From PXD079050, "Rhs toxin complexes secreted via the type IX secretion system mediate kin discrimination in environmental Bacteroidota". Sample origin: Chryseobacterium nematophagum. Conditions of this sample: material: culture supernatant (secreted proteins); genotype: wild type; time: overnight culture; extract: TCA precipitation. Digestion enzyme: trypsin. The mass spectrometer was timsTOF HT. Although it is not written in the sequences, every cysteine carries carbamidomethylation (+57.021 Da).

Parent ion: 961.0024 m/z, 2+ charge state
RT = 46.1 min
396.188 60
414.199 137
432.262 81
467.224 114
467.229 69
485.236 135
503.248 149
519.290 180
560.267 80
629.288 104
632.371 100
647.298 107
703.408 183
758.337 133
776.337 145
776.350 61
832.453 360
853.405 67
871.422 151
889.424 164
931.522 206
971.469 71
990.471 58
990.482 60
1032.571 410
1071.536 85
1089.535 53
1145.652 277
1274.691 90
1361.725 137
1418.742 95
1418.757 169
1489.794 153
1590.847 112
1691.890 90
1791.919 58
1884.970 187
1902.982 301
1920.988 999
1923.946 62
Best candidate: GATTTAGSEITVEALSSVAR
Conf.: secure, 99%
Theoretical neutral mass: 1919.9800 Da
Mass error: +5.3 ppm
Backbone bonds with an ion: 14 of 19
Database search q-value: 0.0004
Neutral mass: 1919.990 Da
Cleavage: one end was not made by the enzyme
Order taken from the database: G1-T3, S17-R20
Fragment annotation: 414.199 = b5-H2O | 432.262 = y4 | 485.236 = b6-H2O | 503.248 = b6 | 519.290 = y5 | 560.267 = b7 | 629.288 = b8-H2O | 632.371 = y6 | 647.298 = b8 | 703.408 = y7 | 758.337 = b9-H2O | 776.337 = b9 | 832.453 = y8 | 871.422 = b10-H2O | 889.424 = b10 | 931.522 = y9 | 990.471 = b11 | 1032.571 = y10 | 1071.536 = b12-H2O | 1089.535 = b12 | 1145.652 = y11 | 1274.691 = y12 | 1361.725 = y13 | 1418.742 = y14 | 1489.794 = y15 | 1590.847 = y16 | 1691.890 = y17 | 1920.988 = parent